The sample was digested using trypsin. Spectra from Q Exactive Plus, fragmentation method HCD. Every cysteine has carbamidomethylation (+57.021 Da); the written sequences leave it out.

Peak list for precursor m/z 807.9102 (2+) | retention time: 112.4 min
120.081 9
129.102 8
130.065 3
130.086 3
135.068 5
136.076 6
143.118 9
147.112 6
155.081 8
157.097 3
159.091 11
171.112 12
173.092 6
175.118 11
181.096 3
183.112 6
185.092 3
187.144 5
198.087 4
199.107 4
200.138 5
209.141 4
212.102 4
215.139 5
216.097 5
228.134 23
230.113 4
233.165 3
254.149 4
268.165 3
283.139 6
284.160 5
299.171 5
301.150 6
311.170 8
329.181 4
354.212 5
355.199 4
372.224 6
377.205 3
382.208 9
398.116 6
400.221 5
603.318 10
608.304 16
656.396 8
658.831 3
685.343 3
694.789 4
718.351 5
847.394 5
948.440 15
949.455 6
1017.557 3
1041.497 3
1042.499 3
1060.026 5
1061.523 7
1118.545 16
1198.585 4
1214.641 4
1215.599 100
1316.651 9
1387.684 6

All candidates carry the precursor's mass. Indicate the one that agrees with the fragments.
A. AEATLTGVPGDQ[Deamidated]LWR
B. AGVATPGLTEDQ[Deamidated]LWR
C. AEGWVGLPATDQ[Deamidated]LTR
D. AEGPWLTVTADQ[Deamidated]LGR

B, which is AGVATPGLTEDQ[Deamidated]LWR.

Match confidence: 95%
Peak assignments: y1 175.118, y4 603.318, y5 718.351, y6 847.394, y7 948.440, y8 1061.523, y9 1118.545, y10 1215.599, y10(2+) 608.304, y11 1316.651, y11(2+) 658.831, y12 1387.684, b3 228.134, b4 299.171, b5 400.221, y12-H2O(2+) 685.343, b5-H2O 382.208, a3 200.138, a5 372.224, int GV-CO 129.102, int VA-CO 143.118, int PG 155.081, int GV 157.097, int VA 171.112, int AT 173.092, int TP-H2O 181.096, int LT-CO 187.144, int TP 199.107, int LT 215.139, int PGL 268.165, int GVAT 329.181, imm(W) 159.091